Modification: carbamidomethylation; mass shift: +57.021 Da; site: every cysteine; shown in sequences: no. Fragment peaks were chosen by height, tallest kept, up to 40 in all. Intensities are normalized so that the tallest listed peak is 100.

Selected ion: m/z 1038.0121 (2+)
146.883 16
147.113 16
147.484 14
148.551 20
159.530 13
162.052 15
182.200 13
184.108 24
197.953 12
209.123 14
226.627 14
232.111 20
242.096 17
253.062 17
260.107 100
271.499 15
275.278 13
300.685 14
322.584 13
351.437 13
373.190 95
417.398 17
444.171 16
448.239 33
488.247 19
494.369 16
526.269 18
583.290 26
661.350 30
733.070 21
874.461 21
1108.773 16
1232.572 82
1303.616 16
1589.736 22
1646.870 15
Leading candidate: QMLLGGATAGADDGGVNVSVDK 90%
Formula: C85H143N25O33S
Error: +4.6 ppm
Intensity explained: 58%
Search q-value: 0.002
Precursor neutral mass: 2074.010 Da
Stretches of unproven order: Q1-M2, G5-T8, G10-D13, G14-V16, N17-V18, S19-D21
Explained peaks:
- 147.113: y1
- 232.111: a2
- 242.096: b2-H2O
- 260.107: b2
- 373.190: b3
- 448.239: y4
- 526.269: b5-NH3
- 583.290: b6-NH3
- 661.350: y6
- 874.461: y9
- 1232.572: y13
- 1303.616: y14
- 1589.736: y18

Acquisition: The digestion used trypsin. The mass spectrometer used for acquisition was Q Exactive.